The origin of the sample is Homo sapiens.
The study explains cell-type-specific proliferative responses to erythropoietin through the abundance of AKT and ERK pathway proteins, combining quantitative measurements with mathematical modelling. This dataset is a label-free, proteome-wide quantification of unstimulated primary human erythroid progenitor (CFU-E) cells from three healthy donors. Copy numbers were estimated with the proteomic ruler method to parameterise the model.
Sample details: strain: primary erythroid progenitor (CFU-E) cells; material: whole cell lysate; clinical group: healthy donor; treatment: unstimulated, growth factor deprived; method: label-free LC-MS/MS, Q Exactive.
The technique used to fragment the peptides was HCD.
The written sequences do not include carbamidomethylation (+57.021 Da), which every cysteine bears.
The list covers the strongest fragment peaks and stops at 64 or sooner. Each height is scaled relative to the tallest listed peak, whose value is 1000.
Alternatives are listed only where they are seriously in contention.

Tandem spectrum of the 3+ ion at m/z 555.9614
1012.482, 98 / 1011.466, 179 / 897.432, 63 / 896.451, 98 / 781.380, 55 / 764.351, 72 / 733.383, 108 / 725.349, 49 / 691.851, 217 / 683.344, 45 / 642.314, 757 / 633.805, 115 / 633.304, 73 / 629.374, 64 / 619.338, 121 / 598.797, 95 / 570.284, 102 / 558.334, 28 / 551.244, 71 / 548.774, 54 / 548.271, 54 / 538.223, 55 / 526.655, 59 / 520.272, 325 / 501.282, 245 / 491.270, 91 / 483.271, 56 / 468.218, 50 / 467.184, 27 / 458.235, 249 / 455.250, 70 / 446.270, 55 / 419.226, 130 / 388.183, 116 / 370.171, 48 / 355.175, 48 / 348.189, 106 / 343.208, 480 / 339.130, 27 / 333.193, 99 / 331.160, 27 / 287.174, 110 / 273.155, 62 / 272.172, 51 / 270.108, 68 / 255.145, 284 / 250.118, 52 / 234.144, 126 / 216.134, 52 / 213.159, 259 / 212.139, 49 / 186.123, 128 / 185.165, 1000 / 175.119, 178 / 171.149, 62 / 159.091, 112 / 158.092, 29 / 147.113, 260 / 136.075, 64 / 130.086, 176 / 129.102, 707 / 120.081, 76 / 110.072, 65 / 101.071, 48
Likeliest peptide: [Acetyl]-KIVSGKDYNVTANSK, 0.90
Modifications: acetylation on the N-terminus | Error: -6.6 ppm | Share of listed intensity explained: 49% | Backbone bonds with an ion: 13 of 14 | Source protein: L-lactate dehydrogenase A chain (LDHA, P00338) | Residues: 76-90 | Species: Homo sapiens | Measured neutral mass: 1664.862 Da | Order taken from the database: K1-I2
Peak annotations:
1012.482, 98 = none / 1011.466, 179 = y(9) / 897.432, 63 = none / 896.451, 98 = y(8) / 781.380, 55 = none / 764.351, 72 = none / 733.383, 108 = y(7) / 725.349, 49 = none / 691.851, 217 = y(13)²⁺ / 683.344, 45 = y(13)-NH3²⁺ / 642.314, 757 = y(12)²⁺ / 633.805, 115 = y(12)-NH3²⁺ / 633.304, 73 = y(12)-H2O²⁺ / 629.374, 64 = none / 619.338, 121 = y(6) / 598.797, 95 = y(11)²⁺ / 570.284, 102 = y(10)²⁺ / 558.334, 28 = none / 551.244, 71 = none / 548.774, 54 = none / 548.271, 54 = none / 538.223, 55 = none / 526.655, 59 = none / 520.272, 325 = y(5) / 501.282, 245 = none / 491.270, 91 = none / 483.271, 56 = none / 468.218, 50 = none / 467.184, 27 = none / 458.235, 249 = none / 455.250, 70 = none / 446.270, 55 = none / 419.226, 130 = y(4) / 388.183, 116 = SGKD internal / 370.171, 48 = none / 355.175, 48 = none / 348.189, 106 = y(3) / 343.208, 480 = none / 339.130, 27 = none / 333.193, 99 = none / 331.160, 27 = y(3)-NH3 / 287.174, 110 = none / 273.155, 62 = SGK internal / 272.172, 51 = none / 270.108, 68 = none / 255.145, 284 = SGK-H2O internal / 250.118, 52 = none / 234.144, 126 = y(2) / 216.134, 52 = y(2)-H2O / 213.159, 259 = none / 212.139, 49 = none / 186.123, 128 = none / 185.165, 1000 = none / 175.119, 178 = none / 171.149, 62 = none / 159.091, 112 = none / 158.092, 29 = none / 147.113, 260 = y(1) / 136.075, 64 = imm. Y / 130.086, 176 = y(1)-NH3 / 129.102, 707 = y(1)-H2O / 120.081, 76 = none / 110.072, 65 = none / 101.071, 48 = none